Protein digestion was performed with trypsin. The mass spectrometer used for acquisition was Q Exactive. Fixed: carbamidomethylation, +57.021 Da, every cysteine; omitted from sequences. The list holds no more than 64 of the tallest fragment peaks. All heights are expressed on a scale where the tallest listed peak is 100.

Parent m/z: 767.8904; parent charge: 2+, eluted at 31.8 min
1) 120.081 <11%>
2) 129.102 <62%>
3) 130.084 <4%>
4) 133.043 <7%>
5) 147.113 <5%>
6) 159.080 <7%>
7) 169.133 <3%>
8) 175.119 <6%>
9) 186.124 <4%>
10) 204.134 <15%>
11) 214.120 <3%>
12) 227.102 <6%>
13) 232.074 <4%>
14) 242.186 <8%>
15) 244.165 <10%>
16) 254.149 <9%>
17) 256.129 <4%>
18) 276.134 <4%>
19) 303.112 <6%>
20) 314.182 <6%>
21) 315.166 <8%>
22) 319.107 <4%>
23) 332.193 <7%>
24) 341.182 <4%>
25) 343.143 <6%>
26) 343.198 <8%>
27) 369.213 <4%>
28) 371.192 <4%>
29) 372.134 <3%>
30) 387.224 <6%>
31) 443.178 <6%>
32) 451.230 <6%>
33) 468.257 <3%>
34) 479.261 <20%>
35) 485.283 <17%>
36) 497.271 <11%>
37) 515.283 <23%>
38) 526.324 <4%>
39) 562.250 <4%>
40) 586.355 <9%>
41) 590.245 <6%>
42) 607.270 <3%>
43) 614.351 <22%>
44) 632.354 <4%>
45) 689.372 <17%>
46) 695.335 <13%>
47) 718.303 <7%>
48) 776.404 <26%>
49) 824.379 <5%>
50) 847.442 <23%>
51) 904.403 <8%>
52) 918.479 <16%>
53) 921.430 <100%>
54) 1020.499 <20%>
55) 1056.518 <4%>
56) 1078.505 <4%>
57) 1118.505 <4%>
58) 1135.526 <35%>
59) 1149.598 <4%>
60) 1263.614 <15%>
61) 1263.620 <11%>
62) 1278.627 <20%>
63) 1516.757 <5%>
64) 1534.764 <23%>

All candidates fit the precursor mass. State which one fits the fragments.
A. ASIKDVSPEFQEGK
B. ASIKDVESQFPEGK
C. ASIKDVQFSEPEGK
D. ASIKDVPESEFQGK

D

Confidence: confident, 99%
Identified fragments:
Imm-F	120.081
y1-H2O	129.102
y1-NH3	130.084
y1	147.113
y2-H2O	186.124
y2	204.134
int(PE)	227.102
int(IK)	242.186
a3	244.165
b3-H2O	254.149
int(FQ)	276.134
y3-H2O	314.182
y3-NH3	315.166
y3	332.193
int(KDV)	343.198
int(PESE)	443.178
y4	479.261
b5-H2O	497.271
b5	515.283
a6	586.355
int(PESEF)	590.245
b6	614.351
y6	695.335
int(PESEFQ)	718.303
y7	824.379
y8-NH3	904.403
y8	921.430
y9	1020.499
b10	1056.518
y10-NH3	1118.505
y10	1135.526
y11	1263.620
precursor	1534.764